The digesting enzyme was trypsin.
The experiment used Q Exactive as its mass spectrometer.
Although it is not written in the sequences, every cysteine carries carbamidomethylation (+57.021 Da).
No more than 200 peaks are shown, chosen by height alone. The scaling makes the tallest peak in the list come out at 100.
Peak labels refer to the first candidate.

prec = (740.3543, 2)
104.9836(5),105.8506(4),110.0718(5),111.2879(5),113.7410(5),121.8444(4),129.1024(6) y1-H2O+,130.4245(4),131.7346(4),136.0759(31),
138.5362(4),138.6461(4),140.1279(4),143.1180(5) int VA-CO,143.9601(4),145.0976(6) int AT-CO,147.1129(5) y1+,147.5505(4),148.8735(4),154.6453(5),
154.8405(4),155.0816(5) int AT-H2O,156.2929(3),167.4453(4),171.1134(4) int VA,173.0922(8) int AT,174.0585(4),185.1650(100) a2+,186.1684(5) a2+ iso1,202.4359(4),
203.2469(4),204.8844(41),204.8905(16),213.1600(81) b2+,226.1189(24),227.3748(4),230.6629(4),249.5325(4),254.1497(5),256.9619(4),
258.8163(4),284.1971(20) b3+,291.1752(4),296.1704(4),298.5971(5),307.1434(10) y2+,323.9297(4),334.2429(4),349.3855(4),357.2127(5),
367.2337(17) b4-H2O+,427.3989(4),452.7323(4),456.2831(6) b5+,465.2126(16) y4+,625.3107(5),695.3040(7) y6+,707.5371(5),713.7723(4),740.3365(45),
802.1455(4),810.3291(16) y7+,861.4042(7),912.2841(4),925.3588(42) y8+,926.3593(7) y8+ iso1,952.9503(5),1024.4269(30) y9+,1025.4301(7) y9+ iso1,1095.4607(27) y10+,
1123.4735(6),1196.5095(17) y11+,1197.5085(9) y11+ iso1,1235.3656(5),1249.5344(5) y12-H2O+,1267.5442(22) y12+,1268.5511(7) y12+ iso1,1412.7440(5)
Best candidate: LVATAVDDTESACK 99%
PTMs: only the fixed ones; Calculated monoisotopic mass: 1478.6923 Da; Precursor mass error: +1.2 ppm; Backbone bonds with an ion: 10 of 13; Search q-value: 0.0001